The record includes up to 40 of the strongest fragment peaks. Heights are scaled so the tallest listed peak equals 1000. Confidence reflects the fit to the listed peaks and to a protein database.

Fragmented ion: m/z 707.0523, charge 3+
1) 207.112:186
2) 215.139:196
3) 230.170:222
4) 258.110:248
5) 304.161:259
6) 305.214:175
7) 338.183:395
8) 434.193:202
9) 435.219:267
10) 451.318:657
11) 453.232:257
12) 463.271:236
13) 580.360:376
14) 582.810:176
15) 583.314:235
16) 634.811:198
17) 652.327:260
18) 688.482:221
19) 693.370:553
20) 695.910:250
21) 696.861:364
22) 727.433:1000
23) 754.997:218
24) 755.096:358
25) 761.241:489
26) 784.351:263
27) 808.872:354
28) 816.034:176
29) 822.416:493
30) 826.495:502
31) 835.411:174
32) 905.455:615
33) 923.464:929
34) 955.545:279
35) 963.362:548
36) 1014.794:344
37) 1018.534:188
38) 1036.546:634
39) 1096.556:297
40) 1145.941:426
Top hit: (tmtpro)-SATEETLQEVFEK(tmtpro) [almost certain]
PTMs: a TMTpro tag on the N-terminus and a TMTpro tag on K13 | Chemical formula: C81[13C]14H153N17[15N]4O32 | Precursor mass error: +0.4 ppm | Matched intensity: 48% | Backbone bonds with an ion: 9 of 12 | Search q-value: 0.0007 | Neutral mass: 2118.135 Da | Cleavage: one end was not made by the enzyme | Residues whose order the peaks leave open: S1-E4
Fragment annotation:
1) 207.112:186 = n/a
2) 215.139:196 = int. TL
3) 230.170:222 = n/a
4) 258.110:248 = int. QE
5) 304.161:259 = n/a
6) 305.214:175 = intact tag
7) 338.183:395 = n/a
8) 434.193:202 = n/a
9) 435.219:267 = n/a
10) 451.318:657 = y(1)+
11) 453.232:257 = n/a
12) 463.271:236 = n/a
13) 580.360:376 = y(2)+
14) 582.810:176 = n/a
15) 583.314:235 = n/a
16) 634.811:198 = n/a
17) 652.327:260 = n/a
18) 688.482:221 = n/a
19) 693.370:553 = b(4)+
20) 695.910:250 = n/a
21) 696.861:364 = n/a
22) 727.433:1000 = y(3)+
23) 754.997:218 = n/a
24) 755.096:358 = n/a
25) 761.241:489 = n/a
26) 784.351:263 = n/a
27) 808.872:354 = n/a
28) 816.034:176 = n/a
29) 822.416:493 = b(5)+
30) 826.495:502 = y(4)+
31) 835.411:174 = n/a
32) 905.455:615 = b(6)-H2O+
33) 923.464:929 = b(6)+
34) 955.545:279 = y(5)+
35) 963.362:548 = n/a
36) 1014.794:344 = n/a
37) 1018.534:188 = b(7)-H2O+
38) 1036.546:634 = b(7)+
39) 1096.556:297 = n/a
40) 1145.941:426 = n/a

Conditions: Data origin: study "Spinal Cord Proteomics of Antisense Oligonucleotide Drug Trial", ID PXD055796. Material from Homo sapiens was analysed. Sample conditions: run type: fraction series; material: spinal cord tissue; extract: high-pH reversed-phase peptide fraction; fraction: 58. Proteins were cut into peptides with trypsin. Run on Orbitrap Astral, fragmented with HCD.